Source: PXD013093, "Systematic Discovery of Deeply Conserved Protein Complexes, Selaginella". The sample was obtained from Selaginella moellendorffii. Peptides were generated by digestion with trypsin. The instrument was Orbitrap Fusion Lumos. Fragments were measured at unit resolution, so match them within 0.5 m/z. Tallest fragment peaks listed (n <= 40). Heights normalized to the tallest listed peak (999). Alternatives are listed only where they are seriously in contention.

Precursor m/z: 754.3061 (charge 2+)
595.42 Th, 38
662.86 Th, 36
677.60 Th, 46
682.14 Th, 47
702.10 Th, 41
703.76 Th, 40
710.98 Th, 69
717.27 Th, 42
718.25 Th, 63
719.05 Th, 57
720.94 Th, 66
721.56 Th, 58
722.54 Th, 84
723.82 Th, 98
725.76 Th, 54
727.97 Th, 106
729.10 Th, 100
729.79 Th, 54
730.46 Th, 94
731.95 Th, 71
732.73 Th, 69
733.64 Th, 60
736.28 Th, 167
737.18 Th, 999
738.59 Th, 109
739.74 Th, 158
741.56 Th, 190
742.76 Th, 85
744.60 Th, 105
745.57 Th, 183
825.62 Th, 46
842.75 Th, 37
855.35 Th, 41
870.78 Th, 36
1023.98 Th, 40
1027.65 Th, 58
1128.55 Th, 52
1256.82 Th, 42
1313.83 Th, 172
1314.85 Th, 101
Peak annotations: 595.42 y5+ | 1128.55 y10+ | 725.76 y14++ | 745.57 p-H2O++
Sequence: GHGGATSDDDFDASR
Certainty: fairly confident
Molecular formula: C59H86N20O27 | Share of listed intensity explained: 8% | Cleavages seen: 3 of 14 | Source protein: AB hydrolase-1 domain-containing protein (SELMODRAFT_149517, D8RD57) | Location: 53-67 | Protein's organism: Selaginella moellendorffii | Observed mass: 1506.598 Da | Residues the ladder does not order: H2-A5, T6-D10, F11-R15